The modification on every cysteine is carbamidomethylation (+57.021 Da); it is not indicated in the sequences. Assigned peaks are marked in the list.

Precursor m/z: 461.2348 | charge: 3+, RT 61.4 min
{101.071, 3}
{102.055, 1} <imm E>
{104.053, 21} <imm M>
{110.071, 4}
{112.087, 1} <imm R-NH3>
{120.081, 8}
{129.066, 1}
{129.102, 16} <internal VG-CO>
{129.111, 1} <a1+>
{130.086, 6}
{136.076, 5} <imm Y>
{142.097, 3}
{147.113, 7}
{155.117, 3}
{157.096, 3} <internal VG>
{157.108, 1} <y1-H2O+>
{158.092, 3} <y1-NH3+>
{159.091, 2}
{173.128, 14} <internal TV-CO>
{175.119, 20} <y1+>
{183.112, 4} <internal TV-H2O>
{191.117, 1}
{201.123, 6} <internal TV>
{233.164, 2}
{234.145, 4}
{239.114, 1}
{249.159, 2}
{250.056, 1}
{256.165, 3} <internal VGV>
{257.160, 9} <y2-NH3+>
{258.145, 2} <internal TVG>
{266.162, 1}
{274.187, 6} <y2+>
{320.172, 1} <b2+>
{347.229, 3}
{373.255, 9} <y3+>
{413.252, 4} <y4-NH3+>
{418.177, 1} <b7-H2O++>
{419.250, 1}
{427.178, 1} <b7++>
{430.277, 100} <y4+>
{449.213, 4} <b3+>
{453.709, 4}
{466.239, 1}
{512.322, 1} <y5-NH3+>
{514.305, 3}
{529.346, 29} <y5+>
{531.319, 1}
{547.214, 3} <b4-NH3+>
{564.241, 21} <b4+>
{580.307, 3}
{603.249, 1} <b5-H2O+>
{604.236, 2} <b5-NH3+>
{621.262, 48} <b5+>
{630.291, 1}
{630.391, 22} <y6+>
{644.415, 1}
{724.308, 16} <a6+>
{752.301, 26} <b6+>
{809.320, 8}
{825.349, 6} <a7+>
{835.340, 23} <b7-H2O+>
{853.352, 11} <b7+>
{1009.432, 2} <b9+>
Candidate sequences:
#1 RYEDGMTVGVVR: 99%
Formula: C58H96N18O19S
Calculated mass: 1380.6820 Da
Error: +0.4 ppm
Explained intensity: 86%
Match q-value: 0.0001
Measured neutral mass: 1380.683 Da
Order not shown by the fragments: R1-Y2

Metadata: The digestion used trypsin. The mass spectrometer used for acquisition was Q Exactive Plus.